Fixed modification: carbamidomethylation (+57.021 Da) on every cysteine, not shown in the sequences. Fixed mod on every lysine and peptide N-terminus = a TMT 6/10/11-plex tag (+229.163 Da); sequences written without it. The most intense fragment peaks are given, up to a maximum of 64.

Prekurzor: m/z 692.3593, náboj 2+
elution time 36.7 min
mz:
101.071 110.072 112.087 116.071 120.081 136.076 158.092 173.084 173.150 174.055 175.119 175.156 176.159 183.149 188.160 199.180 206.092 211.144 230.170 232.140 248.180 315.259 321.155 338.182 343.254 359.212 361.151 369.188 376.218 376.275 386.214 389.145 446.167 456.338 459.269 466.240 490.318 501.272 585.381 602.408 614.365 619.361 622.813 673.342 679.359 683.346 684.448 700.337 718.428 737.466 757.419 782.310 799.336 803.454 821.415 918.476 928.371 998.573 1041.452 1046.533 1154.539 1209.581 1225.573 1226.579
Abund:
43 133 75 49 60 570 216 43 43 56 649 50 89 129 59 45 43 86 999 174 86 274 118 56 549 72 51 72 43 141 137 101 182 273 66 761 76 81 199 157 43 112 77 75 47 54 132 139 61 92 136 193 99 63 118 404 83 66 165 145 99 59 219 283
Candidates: {"LIEW(diox)DQYR": "90%"}
Modifications: dioxidation on W4
Calculated monoisotopic mass: 1382.7033 Da
Error: +0.5 ppm
Explained intensity: 57%
Bond coverage: 7 of 7
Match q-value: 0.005
Source protein: Glutamine synthetase (DQK91_03950, A0A6P1ZJN8)
Taxon: Oceanidesulfovibrio marinus
Neutral mass: 1382.704 Da
Order taken from the database: none
Ion assignments: 101.071 Q immonium, 112.087 R-NH3 immonium, 136.076 Y immonium, 158.092 y1-NH3, 175.119 y1, 230.170 tag ion, 315.259 a1, 321.155 y2-NH3, 338.182 y2, 343.254 b1, 456.338 b2, 466.240 y3, 585.381 b3, 782.310 y5-NH3, 799.336 y5, 803.454 b4, 918.476 b5, 928.371 y6, 1046.533 b6

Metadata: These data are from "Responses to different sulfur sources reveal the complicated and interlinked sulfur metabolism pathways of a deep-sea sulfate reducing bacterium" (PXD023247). The sample was obtained from Oceanidesulfovibrio marinus. The sample: run type: fraction series; strain: CS1; material: cells. The sample was digested using trypsin. Spectra were recorded on Q Exactive Plus using HCD fragmentation.